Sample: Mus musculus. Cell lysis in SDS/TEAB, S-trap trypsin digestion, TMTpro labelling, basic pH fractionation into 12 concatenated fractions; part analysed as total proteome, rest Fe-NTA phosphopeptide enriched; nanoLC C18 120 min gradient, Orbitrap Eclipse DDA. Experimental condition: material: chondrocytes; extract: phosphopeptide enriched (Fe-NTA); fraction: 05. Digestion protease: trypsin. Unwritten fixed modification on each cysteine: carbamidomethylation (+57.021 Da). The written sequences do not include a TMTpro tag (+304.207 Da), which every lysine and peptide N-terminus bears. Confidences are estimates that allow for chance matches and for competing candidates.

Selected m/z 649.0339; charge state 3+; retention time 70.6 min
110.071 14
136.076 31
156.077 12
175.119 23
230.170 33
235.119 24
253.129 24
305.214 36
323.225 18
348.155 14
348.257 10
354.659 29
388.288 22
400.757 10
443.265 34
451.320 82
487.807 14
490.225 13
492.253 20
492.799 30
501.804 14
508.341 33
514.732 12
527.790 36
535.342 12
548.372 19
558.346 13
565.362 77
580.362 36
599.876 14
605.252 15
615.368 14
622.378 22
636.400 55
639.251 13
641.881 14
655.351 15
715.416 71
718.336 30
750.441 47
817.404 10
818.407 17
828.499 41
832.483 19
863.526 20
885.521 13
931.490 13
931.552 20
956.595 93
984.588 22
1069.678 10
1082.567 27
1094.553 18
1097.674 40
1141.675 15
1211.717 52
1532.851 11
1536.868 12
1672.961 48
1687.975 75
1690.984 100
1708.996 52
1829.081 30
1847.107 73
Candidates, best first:
- RANS(+79.97)LGVLNAGGK	99%
Mods: phosphorylation on S4
Molecular formula: C68[13C]14H144N21[15N]4O26P
Monoisotopic mass: 1944.0803 Da
Error: -0.2 ppm
Intensity explained: 39%
Backbone bonds with an ion: 7 of 12
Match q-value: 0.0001
Protein: Kinesin light chain (Klc1, A0A5F8MPZ2)
Organism: Mus musculus
Order not fixed by the main ion series: R1-G6
Interpreted peaks: 451.320 is y1 | 565.362 is y3 | 715.416 is b4-98 | 636.400 is y4 | 1211.717 is b9-98 | 750.441 is y5 | 828.499 is b5-98 | 1097.674 is b8-98 | 305.214 is whole tag | 443.265 is b6-98(2+) | 508.341 is y2 | 492.799 is b7-98(2+) | 1082.567 is b7 | 984.588 is b7-98 | 863.526 is y6 | 492.253 is b6(2+) | 655.351 is b9(2+) | 641.881 is b10-98(2+) | 558.346 is y9-17(2+) | 885.521 is b6-98